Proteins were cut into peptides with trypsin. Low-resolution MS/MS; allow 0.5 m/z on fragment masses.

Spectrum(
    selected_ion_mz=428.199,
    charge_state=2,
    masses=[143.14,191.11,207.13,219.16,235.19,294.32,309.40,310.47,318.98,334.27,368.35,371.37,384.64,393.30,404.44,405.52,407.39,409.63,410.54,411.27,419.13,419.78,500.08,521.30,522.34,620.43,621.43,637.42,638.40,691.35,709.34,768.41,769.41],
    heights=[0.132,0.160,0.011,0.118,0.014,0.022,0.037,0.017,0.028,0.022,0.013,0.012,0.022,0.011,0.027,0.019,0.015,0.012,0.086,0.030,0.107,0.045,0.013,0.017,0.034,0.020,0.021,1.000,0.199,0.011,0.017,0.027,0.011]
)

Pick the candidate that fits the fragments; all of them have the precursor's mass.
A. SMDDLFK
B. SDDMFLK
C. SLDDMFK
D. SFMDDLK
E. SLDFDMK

Option A. Matched b and y ions stand at 10 for A, 4 for B, 4 for C, 5 for D and 4 for E.

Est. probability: 0.99
Assigned peaks:
- a2, 191.11
- b2, 219.16
- y2, 294.32
- b3, 334.27
- y6^2, 384.64
- precursor-H2O^2, 419.13
- y4, 522.34
- y5, 637.42
- y5+i, 638.40
- b6, 709.34
- y6, 768.41
- y6+i, 769.41